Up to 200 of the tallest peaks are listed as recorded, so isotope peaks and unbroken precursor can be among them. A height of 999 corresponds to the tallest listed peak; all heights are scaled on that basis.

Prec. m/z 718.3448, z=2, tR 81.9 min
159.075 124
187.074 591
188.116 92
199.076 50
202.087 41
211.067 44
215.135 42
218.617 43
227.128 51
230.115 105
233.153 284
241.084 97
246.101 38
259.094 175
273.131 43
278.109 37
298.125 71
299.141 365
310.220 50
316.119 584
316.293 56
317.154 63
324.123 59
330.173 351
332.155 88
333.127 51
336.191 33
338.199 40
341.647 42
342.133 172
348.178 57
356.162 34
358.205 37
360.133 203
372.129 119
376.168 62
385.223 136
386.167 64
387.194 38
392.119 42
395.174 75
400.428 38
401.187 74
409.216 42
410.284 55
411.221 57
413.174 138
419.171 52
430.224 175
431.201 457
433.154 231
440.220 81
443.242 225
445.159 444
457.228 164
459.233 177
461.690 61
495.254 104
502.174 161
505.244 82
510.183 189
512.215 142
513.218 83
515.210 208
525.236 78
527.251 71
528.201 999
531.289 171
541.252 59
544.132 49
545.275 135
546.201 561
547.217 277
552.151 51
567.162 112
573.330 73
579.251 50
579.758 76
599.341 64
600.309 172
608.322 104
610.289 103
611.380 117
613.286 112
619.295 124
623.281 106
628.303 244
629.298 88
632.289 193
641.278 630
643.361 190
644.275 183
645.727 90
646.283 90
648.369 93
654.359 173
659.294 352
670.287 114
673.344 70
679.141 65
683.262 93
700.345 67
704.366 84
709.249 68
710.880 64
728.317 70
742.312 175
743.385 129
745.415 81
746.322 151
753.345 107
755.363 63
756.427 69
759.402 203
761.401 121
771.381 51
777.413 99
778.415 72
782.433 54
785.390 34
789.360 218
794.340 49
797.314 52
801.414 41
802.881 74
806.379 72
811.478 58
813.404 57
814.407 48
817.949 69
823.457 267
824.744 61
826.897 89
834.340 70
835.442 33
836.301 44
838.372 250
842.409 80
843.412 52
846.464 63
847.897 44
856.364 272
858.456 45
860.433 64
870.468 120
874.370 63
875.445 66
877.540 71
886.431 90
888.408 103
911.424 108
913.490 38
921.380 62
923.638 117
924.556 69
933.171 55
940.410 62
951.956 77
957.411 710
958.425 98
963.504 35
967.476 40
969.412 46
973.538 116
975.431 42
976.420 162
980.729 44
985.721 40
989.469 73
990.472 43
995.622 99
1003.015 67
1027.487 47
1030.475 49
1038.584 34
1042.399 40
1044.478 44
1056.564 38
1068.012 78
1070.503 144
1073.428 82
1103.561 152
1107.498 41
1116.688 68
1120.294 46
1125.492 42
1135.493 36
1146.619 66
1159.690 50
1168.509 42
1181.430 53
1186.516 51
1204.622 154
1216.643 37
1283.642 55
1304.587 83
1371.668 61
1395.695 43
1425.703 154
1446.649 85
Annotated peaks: 233.15 y_2+, 348.18 y_3+, 777.41 y_7+, 187.07 b_2+, 316.12 b_3+, 445.16 b_4+, 546.20 b_5+, 659.29 b_6+, 746.32 b_7+, 874.37 b_8+, 975.43 b_9+, 1304.59 b_12+, 330.17 y_3-H2O+, 443.24 y_4-H2O+, 673.34 y_6-NH3+, 759.40 y_7-H2O+, 973.54 y_9-H2O+, 1103.56 y_10-NH3+, 528.20 b_5-H2O+, 641.28 b_6-H2O+, 728.32 b_7-H2O+, 856.36 b_8-H2O+, 957.41 b_9-H2O+, 1070.50 b_10-H2O+, 1186.52 b_11-NH3+, 159.08 a_2+, 778.42 y_7+ isotope
Assignment: DAEETISQTIDTI - firm
Modified residues: none; Calculated monoisotopic mass: 1434.6726 Da; Precursor error: +1.7 ppm; Bonds covered: 11 of 12; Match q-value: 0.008; Species: Rattus norvegicus; Observed mass: 1434.675 Da; Cleavage: one end was not made by the enzyme

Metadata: The specimen is from Rattus norvegicus. Digest: trypsin. Run on impact II.